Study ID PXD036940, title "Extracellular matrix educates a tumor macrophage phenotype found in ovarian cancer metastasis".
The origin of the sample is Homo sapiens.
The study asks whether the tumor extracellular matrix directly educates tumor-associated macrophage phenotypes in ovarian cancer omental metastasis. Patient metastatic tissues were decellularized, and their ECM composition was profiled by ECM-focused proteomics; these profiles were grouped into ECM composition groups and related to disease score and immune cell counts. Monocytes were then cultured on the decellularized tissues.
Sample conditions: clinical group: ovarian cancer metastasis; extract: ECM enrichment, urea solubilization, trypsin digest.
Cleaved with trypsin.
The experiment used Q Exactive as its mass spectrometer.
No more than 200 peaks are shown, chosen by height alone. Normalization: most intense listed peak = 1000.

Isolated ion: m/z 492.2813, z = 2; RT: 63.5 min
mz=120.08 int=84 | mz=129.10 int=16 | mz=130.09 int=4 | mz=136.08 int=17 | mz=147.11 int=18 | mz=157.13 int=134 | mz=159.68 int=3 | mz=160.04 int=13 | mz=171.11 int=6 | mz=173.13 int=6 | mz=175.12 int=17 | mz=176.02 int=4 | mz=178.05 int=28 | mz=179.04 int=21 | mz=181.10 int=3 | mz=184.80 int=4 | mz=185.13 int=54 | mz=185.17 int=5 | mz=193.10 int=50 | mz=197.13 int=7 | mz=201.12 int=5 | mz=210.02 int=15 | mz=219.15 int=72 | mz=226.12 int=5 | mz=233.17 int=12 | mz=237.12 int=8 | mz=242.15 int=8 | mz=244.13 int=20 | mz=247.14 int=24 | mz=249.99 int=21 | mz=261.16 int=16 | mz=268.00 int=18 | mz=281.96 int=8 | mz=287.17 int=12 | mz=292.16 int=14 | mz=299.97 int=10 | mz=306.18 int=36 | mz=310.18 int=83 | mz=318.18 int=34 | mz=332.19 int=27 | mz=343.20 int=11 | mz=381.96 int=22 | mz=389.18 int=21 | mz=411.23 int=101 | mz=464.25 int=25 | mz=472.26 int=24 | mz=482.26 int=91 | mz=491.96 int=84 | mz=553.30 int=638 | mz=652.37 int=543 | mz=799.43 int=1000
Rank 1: ALFVAATYK
Chance of being right: 99%
Mods: none
Formula: C48H74N10O12
Share of listed intensity explained: 87%
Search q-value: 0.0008
Protein: Dolichyl-diphosphooligosaccharide--protein glycosyltransferase subunit 2 (RPN2, P04844)
Peptide ends: one end was not made by the enzyme
Interpreted peaks: imm(F) (120.08); y1-H2O (129.10); y1-NH3 (130.09); imm(Y) (136.08); y1 (147.11); a2 (157.13); internal VA (171.11); b2 (185.13); internal FV-CO (219.15); internal AAT-H2O (226.12); internal LF-CO (233.17); internal VAA (242.15); internal AAT (244.13); internal FV (247.14); internal LF (261.16); y2-H2O (292.16); y2 (310.18); internal FVA (318.18); b3 (332.19); internal VAAT (343.20); y3 (411.23); y4-H2O (464.25); y4 (482.26); y5 (553.30); y6 (652.37); y7 (799.43)